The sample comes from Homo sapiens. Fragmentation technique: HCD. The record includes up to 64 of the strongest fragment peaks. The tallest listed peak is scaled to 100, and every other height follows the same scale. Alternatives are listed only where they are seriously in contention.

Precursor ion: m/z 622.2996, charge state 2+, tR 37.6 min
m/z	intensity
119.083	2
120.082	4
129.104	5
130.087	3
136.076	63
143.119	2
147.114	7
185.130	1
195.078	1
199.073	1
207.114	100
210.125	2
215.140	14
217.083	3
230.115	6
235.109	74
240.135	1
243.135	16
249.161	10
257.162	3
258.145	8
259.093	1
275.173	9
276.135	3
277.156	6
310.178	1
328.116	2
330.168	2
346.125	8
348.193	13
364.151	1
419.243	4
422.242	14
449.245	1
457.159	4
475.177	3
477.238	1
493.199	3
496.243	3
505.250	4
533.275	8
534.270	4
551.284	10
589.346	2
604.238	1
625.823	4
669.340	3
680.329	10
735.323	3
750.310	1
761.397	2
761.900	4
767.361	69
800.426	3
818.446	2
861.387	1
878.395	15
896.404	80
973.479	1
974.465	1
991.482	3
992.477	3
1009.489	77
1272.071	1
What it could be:
- AYLESEEFQK: 99%
Formula: C56H82N12O20; Calculated monoisotopic mass: 1242.5768 Da; Precursor mass error: +6.3 ppm; Share of listed intensity explained: 91%; Neutral mass: 1242.585 Da; Residues the ladder does not order: A1-Y2
Peaks accounted for:
imm(F)	120.082
y1-18	129.104
y1-17	130.087
imm(Y)	136.076
y1	147.114
int. ES-18	199.073
a2	207.114
int. LE-28	215.140
int. ES	217.083
b2	235.109
int. LE	243.135
int. YL-28	249.161
y2-18	257.162
y2-17	258.145
int. EE	259.093
y2	275.173
int. FQ	276.135
int. YL	277.156
int. ESE-18	328.116
int. LES	330.168
int. ESE	346.125
b3	348.193
y3	422.242
a4	449.245
b4	477.238
int. SEEF	493.199
y8-18(2+)	496.243
y8(2+)	505.250
y4-18	533.275
y4	551.284
y5	680.329
y6	767.361
y7-18	878.395
y7	896.404
y8-18	991.482
y8-18 13C	992.477
y8	1009.489